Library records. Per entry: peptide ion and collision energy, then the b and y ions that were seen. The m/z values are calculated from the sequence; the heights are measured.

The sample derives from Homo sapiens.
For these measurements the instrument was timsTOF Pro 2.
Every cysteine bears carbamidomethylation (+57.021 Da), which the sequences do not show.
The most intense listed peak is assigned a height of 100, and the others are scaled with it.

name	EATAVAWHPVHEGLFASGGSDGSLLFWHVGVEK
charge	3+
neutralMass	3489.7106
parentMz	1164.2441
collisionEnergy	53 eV
m/z;I;annotation
531.314;82;y5
543.277;49;b6
668.373;55;y6
686.375;100;y12^2
823.410;72;b15^2
854.452;21;y7
858.928;90;b16^2
866.416;9;b8
1114.604;73;y9

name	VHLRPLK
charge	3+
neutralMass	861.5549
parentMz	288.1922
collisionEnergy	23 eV
m/z;I;annotation
257.179;6;y4^2
260.197;70;y2
313.721;30;y5^2
350.219;52;b3
357.250;81;y3
382.250;52;y6^2
513.351;49;y4
626.435;100;y5

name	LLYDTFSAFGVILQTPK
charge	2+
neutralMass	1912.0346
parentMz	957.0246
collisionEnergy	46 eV
m/z;I;annotation
227.175;100;b2
244.166;7;y2
345.213;53;y3
390.239;51;b3
473.272;76;y4
505.266;59;b4
586.356;49;y5
606.313;62;b5
699.440;86;y6
753.382;56;b6
798.508;43;y7
840.414;8;b7
855.530;72;y8
911.451;42;b8
1002.598;56;y9
1073.635;84;y10
1160.667;100;y11
1214.609;74;b11
1307.736;56;y12
1408.783;34;y13

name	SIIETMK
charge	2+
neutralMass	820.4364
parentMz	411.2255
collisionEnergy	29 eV
m/z;I;annotation
278.153;45;y2
314.207;52;b3
379.201;88;y3
508.244;59;y4
621.328;100;y5

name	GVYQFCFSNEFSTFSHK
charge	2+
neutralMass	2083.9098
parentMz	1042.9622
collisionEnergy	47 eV
m/z;I;annotation
371.204;76;y3
448.219;75;b4
518.272;67;y4
595.287;34;b5
619.320;100;y5
706.352;30;y6
755.318;32;b6
853.420;49;y7
902.387;52;b7
982.463;37;y8
989.419;65;b8
1096.506;36;y9
1183.538;24;y10
1330.606;40;y11
1379.573;39;b11
1490.637;31;y12
1637.705;53;y13

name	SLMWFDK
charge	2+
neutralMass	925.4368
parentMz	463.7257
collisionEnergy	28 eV
m/z;I;annotation
262.140;26;y2
332.164;10;b3
409.208;25;y3
518.243;7;b4
595.287;30;y4
726.328;100;y5
839.412;12;y6

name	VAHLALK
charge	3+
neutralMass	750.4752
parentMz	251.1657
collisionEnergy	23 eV
m/z;I;annotation
260.197;100;y2
291.192;65;y5^2
331.234;17;y3
444.318;62;y4
581.377;32;y5

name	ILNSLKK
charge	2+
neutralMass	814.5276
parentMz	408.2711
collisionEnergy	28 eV
m/z;I;annotation
275.208;44;y2
341.218;39;b3
388.292;100;y3
428.250;54;b4
475.324;30;y4
589.367;89;y5
669.429;71;b6
702.451;46;y6

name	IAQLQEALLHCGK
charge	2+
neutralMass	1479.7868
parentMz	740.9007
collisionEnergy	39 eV
m/z;I;annotation
313.187;86;b3
364.165;24;y3
426.271;29;b4
501.224;25;y4
554.330;15;b5
614.308;42;y5
683.372;17;b6
727.392;38;y6
754.409;34;b7
798.429;100;y7
867.493;25;b8
927.472;20;y8
1055.530;22;y9
1117.636;21;b10
1168.614;24;y10
1277.667;14;b11
1296.673;28;y11